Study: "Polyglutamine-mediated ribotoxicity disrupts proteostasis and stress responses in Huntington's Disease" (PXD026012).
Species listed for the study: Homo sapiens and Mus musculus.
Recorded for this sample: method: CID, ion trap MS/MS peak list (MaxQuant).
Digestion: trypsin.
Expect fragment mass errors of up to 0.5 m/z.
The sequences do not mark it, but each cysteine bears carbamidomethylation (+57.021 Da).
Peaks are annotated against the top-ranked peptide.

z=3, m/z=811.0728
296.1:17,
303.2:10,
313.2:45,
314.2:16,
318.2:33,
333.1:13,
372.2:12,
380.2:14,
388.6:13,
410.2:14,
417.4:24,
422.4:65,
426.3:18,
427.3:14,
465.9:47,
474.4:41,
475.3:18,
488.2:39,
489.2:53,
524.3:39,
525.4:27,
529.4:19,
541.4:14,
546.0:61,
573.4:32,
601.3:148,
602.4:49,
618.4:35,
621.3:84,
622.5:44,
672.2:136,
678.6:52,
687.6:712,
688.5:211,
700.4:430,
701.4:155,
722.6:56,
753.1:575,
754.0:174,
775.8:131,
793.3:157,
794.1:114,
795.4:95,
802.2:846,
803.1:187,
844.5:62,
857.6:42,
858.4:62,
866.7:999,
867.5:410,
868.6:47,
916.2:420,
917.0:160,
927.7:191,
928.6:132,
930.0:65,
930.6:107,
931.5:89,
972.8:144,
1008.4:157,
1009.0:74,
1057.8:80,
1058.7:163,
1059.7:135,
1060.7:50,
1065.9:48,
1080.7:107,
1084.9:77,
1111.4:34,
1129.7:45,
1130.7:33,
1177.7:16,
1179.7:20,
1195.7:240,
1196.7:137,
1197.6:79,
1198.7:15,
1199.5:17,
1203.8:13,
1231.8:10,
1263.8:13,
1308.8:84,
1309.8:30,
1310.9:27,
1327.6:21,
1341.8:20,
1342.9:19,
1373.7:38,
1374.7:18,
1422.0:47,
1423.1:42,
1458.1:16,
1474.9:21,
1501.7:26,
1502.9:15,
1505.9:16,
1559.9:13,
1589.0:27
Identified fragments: {"866.7": "y13^2", "802.2": "y12^2", "687.6": "y10^2", "753.1": "y11^2", "700.4": "b7", "916.2": "y14^2", "927.7": "b9", "1058.7": "b10", "793.3": "y12-H2O^2", "1008.4": "y16^2", "701.4": "b7 M+1", "601.3": "b6", "972.8": "y15^2", "1059.7": "b10 M+1", "928.6": "b9 M+1", "930.6": "y7", "795.4": "b14^2", "1057.8": "y17^2", "422.4": "y6^2", "489.2": "y3", "602.4": "b6 M+1", "465.9": "y7^2", "488.2": "b5", "1373.7": "y10", "618.4": "y4", "318.2": "b3", "1589.0": "b14", "1501.7": "b13", "417.4": "b4", "1341.8": "b12", "1342.9": "b12 M+1", "1374.7": "y10 M+1", "1502.9": "b13 M+1"}
Best candidate: GFLVALVQVMPWCSPQEWQR [high, 99%]
Formula: C112H167N29O28S2 | Precursor mass error: -0.5 ppm | Bonds covered: 13 of 19 | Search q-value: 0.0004 | Source protein: Gem-associated protein 4 (GEMIN4, P57678) | Taxon: Homo sapiens | Measured neutral mass: 2430.197 Da | Order not shown by the fragments: G1-L3, P11-W12, P15-Q16, W18-R20